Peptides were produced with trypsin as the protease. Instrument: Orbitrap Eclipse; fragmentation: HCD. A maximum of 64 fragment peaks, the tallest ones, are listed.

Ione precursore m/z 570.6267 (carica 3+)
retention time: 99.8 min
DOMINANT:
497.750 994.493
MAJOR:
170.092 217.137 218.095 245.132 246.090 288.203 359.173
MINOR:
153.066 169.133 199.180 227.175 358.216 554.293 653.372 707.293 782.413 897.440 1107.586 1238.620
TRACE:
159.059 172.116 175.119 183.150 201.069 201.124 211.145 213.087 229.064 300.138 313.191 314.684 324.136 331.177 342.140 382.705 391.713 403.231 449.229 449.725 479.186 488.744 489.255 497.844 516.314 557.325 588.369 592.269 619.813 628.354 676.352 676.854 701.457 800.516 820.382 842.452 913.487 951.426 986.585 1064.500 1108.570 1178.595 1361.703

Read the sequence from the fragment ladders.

The precursor m/z of 570.6267 at charge 3+ translates to a neutral mass of 1708.858 Da.

y series, reading in from the C-terminus, initial value water plus a proton (19.018):
y1 175.119: +156.101 = R
y2 288.203: +113.084 = L/I
y3 403.231: +115.028 = D
y4 516.314: +113.083 = L/I
y5 653.372: +137.058 = H
y6 782.413: +129.041 = E
y7 897.440: +115.027 = D
y8 994.493: +97.053 = P
y9 1107.586: +113.093 = L/I
y10 1238.620: +131.034 = M
Last y ion to MH+: 471.25 = unidentified residues

b series (read from the N-terminus; start 1.007, a proton):
b2 246.090: +245.083 = a gap consistent with M + N
b3 359.173: +113.083 = L/I

Between the cleavages of b 359.173 and y 1238.620, by the precursor mass: 113.08 = L/I

Sequence with mass gaps: [245.083 Da]LLMLPDEHLDLR. Leu and Ile weigh the same, so both are written L.

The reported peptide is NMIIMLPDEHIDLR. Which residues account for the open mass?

NM accounts for the 245.083 gap (calc. 245.083).
Its calculated mass is 1708.864 Da, and the precursor gives 1708.858.

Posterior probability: 99%
Peak annotations: 175.119: y1, 183.150: int. LP-28, 199.180: int. II-28, 211.145: int. LP, 213.087: int. PD, 217.137: int. MI-28, 218.095: a2, 227.175: int. II, 229.064: b2-17, 245.132: int. MI, 246.090: b2, 288.203: y2, 331.177: a3, 358.216: int. MII, 359.173: b3, 382.705: y6-18^2, 391.713: y6^2, 403.231: y3, 449.229: y7^2, 479.186: int. PDEH, 488.744: y8-18^2, 489.255: int. MIIM, 497.750: y8^2, 516.314: y4, 554.293: y9^2, 592.269: int. PDEHI, 619.813: y10^2, 653.372: y5, 676.352: y11^2, 676.854: y11^2 13C, 782.413: y6, 897.440: y7, 994.493: y8, 1107.586: y9, 1238.620: y10